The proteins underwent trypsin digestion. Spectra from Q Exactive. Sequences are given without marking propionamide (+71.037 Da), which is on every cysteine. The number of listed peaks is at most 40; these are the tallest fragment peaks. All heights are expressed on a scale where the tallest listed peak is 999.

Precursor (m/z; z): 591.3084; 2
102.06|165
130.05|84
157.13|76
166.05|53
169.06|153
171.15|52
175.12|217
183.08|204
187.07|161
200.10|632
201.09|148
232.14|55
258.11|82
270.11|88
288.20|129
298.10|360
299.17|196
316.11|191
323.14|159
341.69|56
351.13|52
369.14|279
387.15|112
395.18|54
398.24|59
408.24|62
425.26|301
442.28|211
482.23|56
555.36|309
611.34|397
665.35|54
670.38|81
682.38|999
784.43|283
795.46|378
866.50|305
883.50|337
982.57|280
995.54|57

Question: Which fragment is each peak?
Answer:
175.12 → y1 +R
288.20 → y2 +L
425.26 → y3 +H
611.34 → y4 +W
682.38 → y5 +A
341.69 → y5(2+)
795.46 → y6 +I
398.24 → y6(2+)
866.50 → y7 +A
995.54 → y8 +E
187.07 → b2 +EG
316.11 → b3 +E
387.15 → b4 +A
408.24 → y3-NH3
665.35 → y5-NH3
169.06 → b2-H2O
298.10 → b3-H2O
369.14 → b4-H2O
482.23 → b5-H2O
102.06 → a1
183.08 → EA-H2O internal
201.09 → EA internal
258.11 → GEA internal
395.18 → AWH internal

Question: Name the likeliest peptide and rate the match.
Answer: EGEAIAWHLR - 99%

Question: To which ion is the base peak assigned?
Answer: m/z: 682.38 | Ion: y5 | Description: the last 5 residues (AWHLR), charge 1+

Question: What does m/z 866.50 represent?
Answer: The peak at m/z 866.50 comes from y7, that is, the last 7 residues (AIAWHLR), charge 1+.

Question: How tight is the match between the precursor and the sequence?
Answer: Calculation gives m/z 591.3067, hence an error of +2.8 ppm.